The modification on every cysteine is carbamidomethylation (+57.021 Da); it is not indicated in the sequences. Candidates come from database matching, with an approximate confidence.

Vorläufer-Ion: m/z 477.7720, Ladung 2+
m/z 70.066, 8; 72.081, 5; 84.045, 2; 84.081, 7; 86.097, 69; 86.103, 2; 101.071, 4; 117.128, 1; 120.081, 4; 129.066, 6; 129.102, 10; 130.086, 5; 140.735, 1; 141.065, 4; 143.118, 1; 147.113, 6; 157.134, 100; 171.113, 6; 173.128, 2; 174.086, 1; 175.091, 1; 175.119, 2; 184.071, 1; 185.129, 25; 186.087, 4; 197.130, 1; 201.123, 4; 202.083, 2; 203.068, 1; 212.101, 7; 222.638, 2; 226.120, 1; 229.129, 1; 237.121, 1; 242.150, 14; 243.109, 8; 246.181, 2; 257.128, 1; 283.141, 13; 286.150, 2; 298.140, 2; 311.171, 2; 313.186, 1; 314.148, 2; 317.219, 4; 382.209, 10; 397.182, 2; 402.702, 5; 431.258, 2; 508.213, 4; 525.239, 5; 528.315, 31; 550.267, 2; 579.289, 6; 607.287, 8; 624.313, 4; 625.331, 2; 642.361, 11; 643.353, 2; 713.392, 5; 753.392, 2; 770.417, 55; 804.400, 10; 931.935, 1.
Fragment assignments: immonium P = 70.066, immonium V = 72.081, immonium K-17 = 84.081, immonium L/I = 86.097, internal GA-28 = 101.071, internal GA = 129.066, y1-18 = 129.102, y1-17 = 130.086, internal LG-28 = 143.118, y1 = 147.113, a2 = 157.134, internal LG = 171.113, b2 = 185.129, internal AN = 186.087, internal NP = 212.101, b3 = 242.150, internal GAN = 243.109, y2 = 246.181, internal ANP = 283.141, b4 = 313.186, y3 = 317.219, internal PNAV = 382.209, internal ANPN = 397.182, y4 = 431.258, y5 = 528.315, y6-17 = 625.331, y6 = 642.361, y7 = 713.392, y8-17 = 753.392, y8 = 770.417
Peptide: ALGANPNAVK
ID confidence: 99%
Calculated monoisotopic mass: 953.5294 Da
Mass error: +0.0 ppm
Explained intensity: 82%
Backbone bonds with an ion: 8 of 9
Measured neutral mass: 953.529 Da

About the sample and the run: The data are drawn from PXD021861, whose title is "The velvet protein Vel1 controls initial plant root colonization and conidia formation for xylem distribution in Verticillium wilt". Species: Verticillium dahliae JR2. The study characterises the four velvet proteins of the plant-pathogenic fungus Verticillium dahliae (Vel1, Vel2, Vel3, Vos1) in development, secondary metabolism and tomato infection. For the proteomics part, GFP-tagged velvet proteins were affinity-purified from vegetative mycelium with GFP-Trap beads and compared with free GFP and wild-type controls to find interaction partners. Sample details: strain: JR2; material: mycelium; medium: potato dextrose medium; time: 72 h growth; extract: GFP-Trap affinity pull-down. Cleavage enzyme: trypsin. Data were collected on Q Exactive HF. Peaks come from MaxQuant's processed lists, in which most multiply charged fragments are given as 1+.